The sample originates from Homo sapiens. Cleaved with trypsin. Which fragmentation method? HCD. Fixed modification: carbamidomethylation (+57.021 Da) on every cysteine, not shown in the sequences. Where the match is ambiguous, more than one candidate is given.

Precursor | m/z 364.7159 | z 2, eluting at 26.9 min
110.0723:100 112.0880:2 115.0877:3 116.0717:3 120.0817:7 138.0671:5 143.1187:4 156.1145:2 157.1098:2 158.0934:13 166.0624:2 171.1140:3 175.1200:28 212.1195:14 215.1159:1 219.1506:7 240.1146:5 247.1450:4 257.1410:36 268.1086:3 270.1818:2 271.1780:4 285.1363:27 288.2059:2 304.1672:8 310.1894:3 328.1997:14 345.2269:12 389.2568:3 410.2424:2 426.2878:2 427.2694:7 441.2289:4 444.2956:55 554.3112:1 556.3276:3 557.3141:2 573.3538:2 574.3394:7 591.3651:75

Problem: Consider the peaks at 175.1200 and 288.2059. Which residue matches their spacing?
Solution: The difference is 113.0859, which corresponds to leucine or isoleucine (L/I), residue mass 113.0841.

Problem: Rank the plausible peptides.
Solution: HFVGLR
Confidence in the match: 99%

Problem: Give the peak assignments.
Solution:
| m/z | ion |
|---|---|
| 175.1200 | y1 +R |
| 288.2059 | y2 +L |
| 345.2269 | y3 +G |
| 444.2956 | y4 +V |
| 591.3651 | y5 +F |
| 285.1363 | b2 +HF |
| 441.2289 | b4 +VG |
| 554.3112 | b5 +L |
| 157.1098 | y1-H2O |
| 158.0934 | y1-NH3 |
| 271.1780 | y2-NH3 |
| 328.1997 | y3-NH3 |
| 426.2878 | y4-H2O |
| 427.2694 | y4-NH3 |
| 574.3394 | y5-NH3 |
| 257.1410 | a2 |
| 143.1187 | int(GL-CO) |
| 171.1140 | int(GL) |
| 219.1506 | int(FV-CO) |
| 247.1450 | int(FV) |
| 270.1818 | int(VGL) |
| 304.1672 | int(FVG) |
| 110.0723 | imm. H |
| 112.0880 | imm. R-NH3 |
| 120.0817 | imm. F |

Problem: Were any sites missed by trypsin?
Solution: None.

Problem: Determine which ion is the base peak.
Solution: At m/z 110.0723 the ion is imm. H, which denotes the immonium ion of histidine.

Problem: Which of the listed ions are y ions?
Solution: y1, y2, y3, y4 and y5.

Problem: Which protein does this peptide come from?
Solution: Voltage-gated potassium channel KCNC1 (KCNC1, P48547), residues 327 to 332 (other genes whose proteins hold it: 3).